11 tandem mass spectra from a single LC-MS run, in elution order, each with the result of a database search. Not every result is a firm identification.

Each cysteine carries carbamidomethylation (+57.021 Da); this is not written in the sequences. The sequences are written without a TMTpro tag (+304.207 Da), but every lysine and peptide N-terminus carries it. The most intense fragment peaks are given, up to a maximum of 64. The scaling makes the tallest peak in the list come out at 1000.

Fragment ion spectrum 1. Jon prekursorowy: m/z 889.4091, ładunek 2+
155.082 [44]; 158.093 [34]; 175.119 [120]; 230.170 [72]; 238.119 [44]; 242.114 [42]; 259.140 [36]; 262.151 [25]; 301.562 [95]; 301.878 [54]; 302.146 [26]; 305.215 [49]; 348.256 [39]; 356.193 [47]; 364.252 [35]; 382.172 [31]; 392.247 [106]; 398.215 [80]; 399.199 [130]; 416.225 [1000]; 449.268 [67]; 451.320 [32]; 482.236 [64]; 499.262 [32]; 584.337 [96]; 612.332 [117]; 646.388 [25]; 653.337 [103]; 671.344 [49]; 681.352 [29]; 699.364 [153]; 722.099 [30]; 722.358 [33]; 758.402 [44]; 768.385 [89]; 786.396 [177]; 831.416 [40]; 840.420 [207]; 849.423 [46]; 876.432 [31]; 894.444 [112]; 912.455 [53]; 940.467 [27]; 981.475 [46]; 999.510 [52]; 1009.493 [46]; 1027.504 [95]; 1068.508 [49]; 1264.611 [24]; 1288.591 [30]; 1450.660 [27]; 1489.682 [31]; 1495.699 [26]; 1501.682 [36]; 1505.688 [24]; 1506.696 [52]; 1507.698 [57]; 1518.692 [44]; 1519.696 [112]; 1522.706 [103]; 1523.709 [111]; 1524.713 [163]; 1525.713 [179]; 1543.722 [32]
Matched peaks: 175.119 y1 +R; 262.151 y2 +S; 416.225 y4 +PG; 392.247 b1 +S; 449.268 b2 +G; 612.332 b3 +Y; 699.364 b4 +S; 786.396 b5 +S; 940.467 b7 +PG; 1027.504 b8 +S; 158.093 y1-17; 302.146 y3-17; 398.215 y4-18; 399.199 y4-17; 499.262 y5-98; 653.337 y7-98; 894.444 y10-98; 981.475 y11-98; 1068.508 y12-98; 1288.591 y14-98; 681.352 b4-18; 768.385 b5-18; 1009.493 b8-18; 1264.611 b11-98; 364.252 a1; 584.337 a3; 758.402 a5; 999.510 a8; 840.420 p-98(2+); 155.082 int PG; 242.114 int SPG; 305.215 cleaved tag
ID: SGYSSPGSPGT[+79.9663]PGSR
How sure: probable
Other candidates: SGYSSPGS[+79.9663]PGTPGSR [unlikely]
The peaks do not settle the modification site.
Molecular formula: C65[13C]7H114N19[15N]2O29P | Share of listed intensity explained: 64% | Backbone bonds with an ion: 10 of 14

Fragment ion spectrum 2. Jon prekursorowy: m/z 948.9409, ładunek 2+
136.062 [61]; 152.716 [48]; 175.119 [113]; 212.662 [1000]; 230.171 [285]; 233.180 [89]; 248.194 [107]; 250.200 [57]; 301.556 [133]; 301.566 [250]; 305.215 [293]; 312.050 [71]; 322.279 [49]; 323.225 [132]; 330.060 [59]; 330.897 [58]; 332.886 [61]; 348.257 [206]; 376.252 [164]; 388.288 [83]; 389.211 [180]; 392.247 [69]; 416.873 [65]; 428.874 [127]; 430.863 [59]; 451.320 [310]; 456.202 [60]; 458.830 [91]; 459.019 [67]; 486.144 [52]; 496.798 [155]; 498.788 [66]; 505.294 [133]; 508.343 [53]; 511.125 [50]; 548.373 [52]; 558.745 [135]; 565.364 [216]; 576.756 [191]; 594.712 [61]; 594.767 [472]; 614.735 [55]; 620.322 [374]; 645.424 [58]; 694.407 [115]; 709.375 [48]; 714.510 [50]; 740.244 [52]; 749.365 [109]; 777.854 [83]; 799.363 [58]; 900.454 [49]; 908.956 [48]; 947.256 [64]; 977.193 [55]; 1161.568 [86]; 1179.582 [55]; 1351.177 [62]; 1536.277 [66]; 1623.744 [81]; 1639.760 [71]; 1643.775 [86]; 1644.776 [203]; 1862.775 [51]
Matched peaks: 451.320 y1 +K; 508.343 y2 +G; 565.364 y3 +G; 694.407 y4 +E; 376.252 b1 +A; 505.294 b2 +E; 620.322 b3 +D; 749.365 b4 +E; 1179.582 y9-98; 348.257 a1; 305.215 cleaved tag
ID: AEDEGS[+79.9663]TEEGGK
How sure: likely
Other candidates: AEDEGST[+79.9663]EEGGK [unlikely]
The peaks do not settle the modification site.

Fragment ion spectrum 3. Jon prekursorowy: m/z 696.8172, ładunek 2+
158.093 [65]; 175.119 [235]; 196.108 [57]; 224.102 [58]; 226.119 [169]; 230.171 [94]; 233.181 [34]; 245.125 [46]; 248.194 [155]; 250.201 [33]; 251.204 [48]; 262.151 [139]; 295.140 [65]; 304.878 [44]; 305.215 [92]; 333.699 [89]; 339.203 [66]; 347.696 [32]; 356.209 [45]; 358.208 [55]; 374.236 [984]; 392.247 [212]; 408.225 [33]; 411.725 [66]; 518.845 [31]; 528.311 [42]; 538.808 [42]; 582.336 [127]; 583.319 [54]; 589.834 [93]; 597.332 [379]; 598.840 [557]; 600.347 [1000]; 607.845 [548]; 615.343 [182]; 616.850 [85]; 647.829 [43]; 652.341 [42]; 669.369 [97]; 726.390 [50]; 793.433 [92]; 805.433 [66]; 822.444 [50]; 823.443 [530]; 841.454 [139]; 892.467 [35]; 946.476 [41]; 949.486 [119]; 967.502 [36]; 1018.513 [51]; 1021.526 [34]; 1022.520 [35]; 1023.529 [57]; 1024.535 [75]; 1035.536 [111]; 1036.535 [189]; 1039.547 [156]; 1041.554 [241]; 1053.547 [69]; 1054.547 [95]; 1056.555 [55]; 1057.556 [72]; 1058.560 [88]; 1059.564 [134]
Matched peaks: 175.119 y1 +R; 262.151 y2 +S; 600.347 y5 +PQL; 158.093 y1-17; 245.125 y2-17; 358.208 y3-17; 582.336 y5-18; 583.319 y5-17; 669.369 y6-98; 726.390 y7-98; 823.443 y8-98; 528.311 b3-98; 647.829 p-98(2+); 339.203 int PQL; 305.215 cleaved tag
ID: S[+79.9663]PGS[+79.9663]PQLSR
How sure: confident
Other candidates: n/a
Molecular formula: C46[13C]7H92N14[15N]2O23P2 | Share of listed intensity explained: 30% | Backbone bonds with an ion: 3 of 8

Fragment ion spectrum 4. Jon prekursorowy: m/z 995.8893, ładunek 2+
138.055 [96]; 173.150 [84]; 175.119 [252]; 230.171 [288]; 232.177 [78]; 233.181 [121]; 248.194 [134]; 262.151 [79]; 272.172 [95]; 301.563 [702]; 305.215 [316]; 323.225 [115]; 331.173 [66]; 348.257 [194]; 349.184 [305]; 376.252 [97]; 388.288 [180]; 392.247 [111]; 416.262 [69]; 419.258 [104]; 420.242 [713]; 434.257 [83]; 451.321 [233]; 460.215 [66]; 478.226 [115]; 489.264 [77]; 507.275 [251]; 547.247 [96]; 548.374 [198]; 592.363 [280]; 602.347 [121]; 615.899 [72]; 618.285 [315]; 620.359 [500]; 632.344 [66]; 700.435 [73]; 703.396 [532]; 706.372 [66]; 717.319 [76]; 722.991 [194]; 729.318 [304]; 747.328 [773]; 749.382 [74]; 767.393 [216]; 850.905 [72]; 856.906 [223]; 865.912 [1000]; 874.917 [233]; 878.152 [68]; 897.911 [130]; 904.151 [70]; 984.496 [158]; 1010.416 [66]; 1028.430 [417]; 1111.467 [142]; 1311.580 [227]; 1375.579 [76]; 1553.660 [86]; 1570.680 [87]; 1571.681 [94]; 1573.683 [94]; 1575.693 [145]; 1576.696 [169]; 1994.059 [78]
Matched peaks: 175.119 y1 +R; 262.151 y2 +S; 349.184 y3 +S; 478.226 y4 +E; 420.242 b1 +D; 507.275 b2 +S; 620.359 b3 +L; 767.393 b4 +M[+15.9949]; 331.173 y3-18; 460.215 y4-18; 547.247 y5-98; 618.285 y6-98; 747.328 y7-98; 489.264 b2-18; 602.347 b3-18; 703.396 b4-64; 749.382 b4-18; 392.247 a1; 592.363 a3; 305.215 cleaved tag
ID: DSLM[+15.9949]PS[+79.9663]DEAS[+79.9663]ESSR
How sure: confident
Other candidates: n/a
Molecular formula: C66[13C]7H122N18[15N]2O38P2S | Share of listed intensity explained: 42% | Backbone bonds with an ion: 8 of 13

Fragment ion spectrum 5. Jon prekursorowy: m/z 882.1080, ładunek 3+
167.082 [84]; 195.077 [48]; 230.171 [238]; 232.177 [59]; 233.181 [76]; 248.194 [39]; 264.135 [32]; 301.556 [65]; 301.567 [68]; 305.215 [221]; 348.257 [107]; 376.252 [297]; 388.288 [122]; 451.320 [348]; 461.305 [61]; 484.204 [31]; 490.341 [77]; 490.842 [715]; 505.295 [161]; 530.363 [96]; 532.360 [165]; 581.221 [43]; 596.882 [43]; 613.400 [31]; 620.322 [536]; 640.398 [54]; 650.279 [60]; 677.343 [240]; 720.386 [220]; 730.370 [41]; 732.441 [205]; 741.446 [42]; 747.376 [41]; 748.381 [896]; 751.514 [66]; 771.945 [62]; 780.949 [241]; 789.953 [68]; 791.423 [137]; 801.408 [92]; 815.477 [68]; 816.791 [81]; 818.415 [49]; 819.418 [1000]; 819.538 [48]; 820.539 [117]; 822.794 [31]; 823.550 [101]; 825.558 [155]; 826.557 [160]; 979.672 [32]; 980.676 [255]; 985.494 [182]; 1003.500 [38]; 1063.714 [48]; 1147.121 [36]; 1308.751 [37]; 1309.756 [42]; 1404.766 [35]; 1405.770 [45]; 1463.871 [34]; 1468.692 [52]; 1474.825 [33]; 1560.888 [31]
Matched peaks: 451.320 y1 +K; 980.676 y3 +PK; 490.842 y3(2+); 376.252 b1 +A; 505.295 b2 +E; 620.322 b3 +D; 677.343 b4 +G; 748.381 b5 +A; 819.418 b6 +A; 1063.714 y4-98; 532.360 y4-98(2+); 596.882 y5-98(2+); 640.398 y6-98(2+); 1463.871 y8-98; 732.441 y8-98(2+); 730.370 b5-18; 801.408 b6-18; 985.494 b8-98; 348.257 a1; 720.386 a5; 791.423 a6; 530.363 int PK; 305.215 cleaved tag
ID: AEDGAAPS[+79.9663]PSSET[+79.9663]PKK
How sure: confident
Other candidates: n/a
Molecular formula: C89[13C]21H183N21[15N]6O42P2 | Share of listed intensity explained: 68% | Backbone bonds with an ion: 8 of 15

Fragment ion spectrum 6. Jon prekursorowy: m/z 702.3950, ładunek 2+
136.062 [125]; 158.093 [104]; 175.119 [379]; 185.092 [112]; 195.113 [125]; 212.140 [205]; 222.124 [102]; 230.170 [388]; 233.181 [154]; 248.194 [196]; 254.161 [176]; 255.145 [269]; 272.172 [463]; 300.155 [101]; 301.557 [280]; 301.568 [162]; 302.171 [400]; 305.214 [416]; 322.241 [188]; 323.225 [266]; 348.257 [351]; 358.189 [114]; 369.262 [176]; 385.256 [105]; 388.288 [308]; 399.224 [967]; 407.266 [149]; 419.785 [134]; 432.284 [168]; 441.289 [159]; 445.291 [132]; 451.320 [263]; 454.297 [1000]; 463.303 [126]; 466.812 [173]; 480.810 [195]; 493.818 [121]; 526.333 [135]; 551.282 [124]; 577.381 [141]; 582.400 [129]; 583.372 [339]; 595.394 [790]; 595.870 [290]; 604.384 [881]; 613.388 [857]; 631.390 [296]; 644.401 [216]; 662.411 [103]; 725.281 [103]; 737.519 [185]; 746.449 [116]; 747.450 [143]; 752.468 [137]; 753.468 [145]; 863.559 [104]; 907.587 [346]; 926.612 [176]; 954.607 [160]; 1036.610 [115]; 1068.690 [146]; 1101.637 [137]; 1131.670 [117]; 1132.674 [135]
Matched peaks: 302.171 y3 +PSV; 399.224 y4 +P; 737.519 b1 +K; 907.587 b3-98; 305.214 cleaved tag
ID: KTS[+79.9663]PPSV
How sure: probable
Other candidates: n/a
Molecular formula: C47[13C]14H105N10[15N]4O20P | Share of listed intensity explained: 15% | Backbone bonds with an ion: 3 of 6

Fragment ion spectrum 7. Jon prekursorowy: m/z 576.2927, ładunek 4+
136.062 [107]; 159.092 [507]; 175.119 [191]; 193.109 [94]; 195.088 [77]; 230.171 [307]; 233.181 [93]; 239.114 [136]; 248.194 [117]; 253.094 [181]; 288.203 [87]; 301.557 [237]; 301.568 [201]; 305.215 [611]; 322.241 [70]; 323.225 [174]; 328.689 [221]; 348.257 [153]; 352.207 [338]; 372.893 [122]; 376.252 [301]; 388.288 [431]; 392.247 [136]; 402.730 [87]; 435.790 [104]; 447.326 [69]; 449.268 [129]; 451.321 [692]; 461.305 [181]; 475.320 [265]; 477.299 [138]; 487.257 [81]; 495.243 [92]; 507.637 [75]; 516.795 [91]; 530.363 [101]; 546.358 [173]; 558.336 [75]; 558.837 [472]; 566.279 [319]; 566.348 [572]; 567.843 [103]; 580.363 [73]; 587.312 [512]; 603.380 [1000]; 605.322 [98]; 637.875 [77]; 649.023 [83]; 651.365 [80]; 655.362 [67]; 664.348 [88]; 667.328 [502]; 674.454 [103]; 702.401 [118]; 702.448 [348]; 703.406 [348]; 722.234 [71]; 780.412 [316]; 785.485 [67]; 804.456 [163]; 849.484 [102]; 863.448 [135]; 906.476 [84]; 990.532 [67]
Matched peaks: 451.321 y1 +K; 566.348 y2 +D; 703.406 y3 +H; 352.207 y3(2+); 804.456 y4 +T; 402.730 y4(2+); 990.532 y5 +W; 392.247 b1 +S; 449.268 b2 +G; 487.257 y5-17(2+); 159.092 Imm-W; 305.215 cleaved tag
ID: SGS[+79.9663]S[+79.9663]PKWTHDK
How sure: confident
Other candidates: n/a
Molecular formula: C77[13C]21H157N19[15N]6O33P2 | Share of listed intensity explained: 28% | Backbone bonds with an ion: 7 of 10

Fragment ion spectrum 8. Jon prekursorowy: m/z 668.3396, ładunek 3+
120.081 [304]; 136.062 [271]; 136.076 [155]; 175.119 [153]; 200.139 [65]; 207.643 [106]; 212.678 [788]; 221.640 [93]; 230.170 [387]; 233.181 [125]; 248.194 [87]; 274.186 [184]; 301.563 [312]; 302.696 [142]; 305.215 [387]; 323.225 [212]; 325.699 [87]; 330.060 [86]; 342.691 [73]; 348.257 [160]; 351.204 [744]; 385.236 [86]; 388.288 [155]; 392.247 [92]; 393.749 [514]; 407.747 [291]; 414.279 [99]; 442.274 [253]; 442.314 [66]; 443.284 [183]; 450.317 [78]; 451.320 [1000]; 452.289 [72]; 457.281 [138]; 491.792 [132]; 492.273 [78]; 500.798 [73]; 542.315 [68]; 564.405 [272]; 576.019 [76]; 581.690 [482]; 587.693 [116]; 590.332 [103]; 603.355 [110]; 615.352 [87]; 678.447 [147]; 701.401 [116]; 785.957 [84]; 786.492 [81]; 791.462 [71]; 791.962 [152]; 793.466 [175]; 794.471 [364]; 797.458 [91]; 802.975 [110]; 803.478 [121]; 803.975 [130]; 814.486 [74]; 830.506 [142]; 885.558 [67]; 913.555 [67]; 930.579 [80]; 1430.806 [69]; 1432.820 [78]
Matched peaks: 451.320 y1 +K; 564.405 y2 +L; 678.447 y3 +N; 615.352 b3-17; 701.401 b4-98; 351.204 b4-98(2+); 814.486 b5-98; 407.747 b5-98(2+); 913.555 b6-98; 457.281 b6-98(2+); 305.215 cleaved tag
ID: RNGS[+79.9663]IVS[+79.9663]M[+15.9949]NLK
How sure: confident
Other candidates: n/a
Molecular formula: C66[13C]14H143N19[15N]4O29P2S | Share of listed intensity explained: 28% | Backbone bonds with an ion: 3 of 10

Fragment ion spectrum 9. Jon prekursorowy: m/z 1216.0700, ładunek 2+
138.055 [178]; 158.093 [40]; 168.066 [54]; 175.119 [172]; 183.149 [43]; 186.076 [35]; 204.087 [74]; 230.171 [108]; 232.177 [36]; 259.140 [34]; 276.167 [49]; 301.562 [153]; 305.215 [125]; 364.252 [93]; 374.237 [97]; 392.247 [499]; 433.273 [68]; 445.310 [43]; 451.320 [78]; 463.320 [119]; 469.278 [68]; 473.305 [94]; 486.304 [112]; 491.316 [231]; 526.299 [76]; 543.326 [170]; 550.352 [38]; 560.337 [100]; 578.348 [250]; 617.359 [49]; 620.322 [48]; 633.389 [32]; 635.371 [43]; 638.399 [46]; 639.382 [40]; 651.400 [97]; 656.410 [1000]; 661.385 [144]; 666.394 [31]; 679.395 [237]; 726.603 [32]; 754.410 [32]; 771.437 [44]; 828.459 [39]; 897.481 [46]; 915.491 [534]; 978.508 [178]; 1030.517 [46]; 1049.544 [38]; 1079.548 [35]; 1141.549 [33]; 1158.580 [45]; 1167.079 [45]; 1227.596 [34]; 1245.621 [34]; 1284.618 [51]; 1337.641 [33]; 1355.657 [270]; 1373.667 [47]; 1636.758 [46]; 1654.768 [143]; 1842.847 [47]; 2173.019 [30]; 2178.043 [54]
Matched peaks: 175.119 y1 +R; 276.167 y2 +T; 486.304 y4 +PL; 543.326 y5 +G; 656.410 y6 +L; 771.437 y7 +D; 828.459 y8 +G; 915.491 y9 +S; 1030.517 y10 +D; 1158.580 y11 +Q; 392.247 b1 +S; 491.316 b2 +V; 578.348 b3 +S; 679.395 b4 +T; 978.508 b7 +PSD; 1049.544 b8 +A; 158.093 y1-17; 259.140 y2-17; 469.278 y4-17; 526.299 y5-17; 638.399 y6-18; 639.382 y6-17; 754.410 y7-17; 897.481 y9-18; 1141.549 y11-17; 1227.596 y12-98; 1284.618 y13-98; 1355.657 y14-98; 1654.768 y17-98; 1842.847 y19-98; 473.305 b2-18; 560.337 b3-18; 661.385 b4-18; 364.252 a1; 463.320 a2; 550.352 a3; 651.400 a4; 1167.079 p-98(2+); 305.215 cleaved tag
ID: SVSTPSDAGS[+79.9663]QDSGDLGPLTR
How sure: confident
Other candidates: n/a
Molecular formula: C90[13C]7H161N26[15N]2O42P | Share of listed intensity explained: 79% | Backbone bonds with an ion: 16 of 20

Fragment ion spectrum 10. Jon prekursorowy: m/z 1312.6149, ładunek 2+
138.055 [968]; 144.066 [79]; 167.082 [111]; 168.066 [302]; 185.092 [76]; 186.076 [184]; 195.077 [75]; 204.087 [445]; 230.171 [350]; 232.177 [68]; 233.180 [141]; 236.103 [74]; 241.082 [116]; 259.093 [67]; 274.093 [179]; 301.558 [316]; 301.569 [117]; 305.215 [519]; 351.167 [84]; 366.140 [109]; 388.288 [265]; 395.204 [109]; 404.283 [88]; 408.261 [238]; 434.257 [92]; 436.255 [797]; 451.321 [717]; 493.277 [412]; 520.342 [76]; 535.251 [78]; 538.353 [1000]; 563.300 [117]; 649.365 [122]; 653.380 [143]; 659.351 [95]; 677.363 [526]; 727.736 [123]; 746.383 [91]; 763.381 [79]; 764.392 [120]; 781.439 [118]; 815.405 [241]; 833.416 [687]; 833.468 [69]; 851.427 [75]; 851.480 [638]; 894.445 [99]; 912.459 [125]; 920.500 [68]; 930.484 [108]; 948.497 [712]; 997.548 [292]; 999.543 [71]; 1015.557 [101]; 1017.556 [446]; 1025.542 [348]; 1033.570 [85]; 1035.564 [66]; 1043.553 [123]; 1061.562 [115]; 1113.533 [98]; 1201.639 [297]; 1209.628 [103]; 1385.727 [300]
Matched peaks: 451.321 y1 +K; 538.353 y2 +S; 653.380 y3 +D; 851.480 y5 +PT; 436.255 b1 +M; 493.277 b2 +G; 677.363 b4 +PS; 764.392 b5 +S; 520.342 y2-18; 833.468 y5-18; 920.500 y6-98; 1017.556 y7-98; 1201.639 y9-98; 1385.727 y11-98; 659.351 b4-18; 746.383 b5-18; 833.416 b6-98; 1043.553 b8-98; 408.261 a1; 649.365 a4; 167.082 int PS-18; 185.092 int PS; 305.215 cleaved tag
ID: MGPSSS[+79.9663]PIPSPSPS[+79.9663]PTDSK
How sure: possible
Other candidates: MGPSSSPIPS[+79.9663]PSPS[+79.9663]PTDSK [unlikely]; MGPSSS[+79.9663]PIPSPS[+79.9663]PSPTDSK [unlikely]
The peaks do not settle the modification site.

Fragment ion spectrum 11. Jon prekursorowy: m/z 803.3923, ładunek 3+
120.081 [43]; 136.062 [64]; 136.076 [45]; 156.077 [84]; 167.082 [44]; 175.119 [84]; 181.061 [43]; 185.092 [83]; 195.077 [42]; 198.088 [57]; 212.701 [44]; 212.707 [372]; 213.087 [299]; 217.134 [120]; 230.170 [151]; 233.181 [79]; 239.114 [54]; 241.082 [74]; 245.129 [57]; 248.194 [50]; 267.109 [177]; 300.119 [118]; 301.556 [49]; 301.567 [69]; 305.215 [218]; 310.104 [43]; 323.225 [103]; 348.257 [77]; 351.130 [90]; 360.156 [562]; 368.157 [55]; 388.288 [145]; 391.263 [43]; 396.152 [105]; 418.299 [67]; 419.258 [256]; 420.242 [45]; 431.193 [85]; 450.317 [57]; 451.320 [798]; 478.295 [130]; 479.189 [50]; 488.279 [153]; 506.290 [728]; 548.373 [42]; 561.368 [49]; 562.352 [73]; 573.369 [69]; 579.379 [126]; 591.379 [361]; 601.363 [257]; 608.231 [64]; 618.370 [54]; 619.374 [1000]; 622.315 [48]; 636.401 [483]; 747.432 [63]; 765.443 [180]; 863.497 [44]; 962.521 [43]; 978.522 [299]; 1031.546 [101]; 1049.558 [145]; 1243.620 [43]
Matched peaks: 451.320 y1 +K; 579.379 y2 +Q; 636.401 y3 +G; 765.443 y4 +E; 419.258 b1 +N; 506.290 b2 +S; 619.374 b3 +L; 863.497 b5 +PF; 978.522 b6 +D; 1049.558 b7 +A; 561.368 y2-18; 562.352 y2-17; 747.432 y4-18; 962.521 y6-98; 488.279 b2-18; 601.363 b3-18; 1031.546 b7-18; 1243.620 b9-18; 391.263 a1; 478.295 a2; 591.379 a3; 185.092 int PD-28; 213.087 int PD; 217.134 int PF-28; 245.129 int PF; 300.119 int PDS; 360.156 int PFD; 431.193 int PFDA; 120.081 Imm-F; 305.215 cleaved tag
ID: NSLPFDAPDSS[+79.9663]QEGQK
How sure: likely
Other candidates: NSLPFDAPDS[+79.9663]SQEGQK [unlikely]
The peaks do not settle the modification site.

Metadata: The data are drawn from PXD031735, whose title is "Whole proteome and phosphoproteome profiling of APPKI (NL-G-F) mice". Sample: Mus musculus. Experimental condition: material: brain. Proteins were digested with trypsin. The spectra come from Q Exactive HF, and fragmentation was by HCD.